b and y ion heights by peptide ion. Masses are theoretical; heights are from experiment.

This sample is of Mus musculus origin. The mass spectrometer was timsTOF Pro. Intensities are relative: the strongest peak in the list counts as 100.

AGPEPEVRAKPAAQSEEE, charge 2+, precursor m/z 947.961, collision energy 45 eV
355.16 100 b4
493.18 32 y4
680.33 55 b7
860.36 70 y8
907.46 14 b9
1035.56 72 b10

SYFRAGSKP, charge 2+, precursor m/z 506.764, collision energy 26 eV
554.27 100 b4
615.36 48 y6
625.31 47 b5
682.33 60 b6
762.43 35 y7
769.36 83 b7
897.46 52 b8

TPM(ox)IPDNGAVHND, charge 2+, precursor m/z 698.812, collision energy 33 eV
346.14 66 b3
385.15 75 y3
459.23 57 b4
484.22 50 y4
555.25 29 y5
612.27 44 y6
671.31 17 b6
726.32 43 y7
841.34 38 y8
842.37 8 b8
913.41 33 b9
938.40 100 y9
1012.48 57 b10
1051.48 43 y10